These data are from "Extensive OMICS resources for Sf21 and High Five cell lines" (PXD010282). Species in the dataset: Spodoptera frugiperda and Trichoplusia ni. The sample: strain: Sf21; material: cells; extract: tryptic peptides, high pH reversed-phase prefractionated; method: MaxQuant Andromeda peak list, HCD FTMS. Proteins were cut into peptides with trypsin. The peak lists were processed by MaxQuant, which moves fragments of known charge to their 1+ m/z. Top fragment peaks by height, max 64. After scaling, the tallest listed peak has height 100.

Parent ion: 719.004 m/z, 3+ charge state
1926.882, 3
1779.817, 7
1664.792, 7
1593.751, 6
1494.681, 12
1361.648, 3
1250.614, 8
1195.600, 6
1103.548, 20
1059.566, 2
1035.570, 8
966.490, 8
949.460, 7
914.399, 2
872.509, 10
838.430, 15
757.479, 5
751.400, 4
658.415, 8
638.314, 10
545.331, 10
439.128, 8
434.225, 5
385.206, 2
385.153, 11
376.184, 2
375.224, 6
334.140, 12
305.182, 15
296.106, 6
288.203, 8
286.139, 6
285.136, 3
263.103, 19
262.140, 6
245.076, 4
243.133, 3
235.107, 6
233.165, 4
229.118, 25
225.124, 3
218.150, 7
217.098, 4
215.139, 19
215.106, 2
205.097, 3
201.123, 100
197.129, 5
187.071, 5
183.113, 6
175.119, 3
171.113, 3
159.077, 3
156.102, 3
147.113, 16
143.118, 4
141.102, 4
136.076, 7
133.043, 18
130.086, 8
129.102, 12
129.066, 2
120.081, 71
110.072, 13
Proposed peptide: DLFDAVDEFHQSLGFESAK, confident, 99%
Formula: C97H139N23O33; Explained intensity: 71%; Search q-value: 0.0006; Observed mass: 2153.990 Da; Residues the ladder does not order: D1-L2, D7-E8, G14-F15
Assigned peaks:
ion	m/z
y1	147.113
y2	218.150
y3	305.182
y4	434.225
y6	638.314
y7	751.400
y8	838.430
y9	966.490
y10	1103.548
y11	1250.614
y13	1494.681
y14	1593.751
y15	1664.792
y16	1779.817
y17	1926.882
b2	229.118
b3	376.184
y1-H2O	129.102
y1-NH3	130.086
y9-NH3	949.460
y12-H2O	1361.648
a2	201.123
internal-AV-CO	143.118
internal-SA	159.077
internal-AV	171.113
internal-DA	187.071
internal-GF	205.097
internal-FD-CO	235.107
internal-DE	245.076
internal-FD	263.103
internal-FH	285.136
internal-DAV	286.139
internal-FDA	334.140
imm(H)	110.072
imm(F)	120.081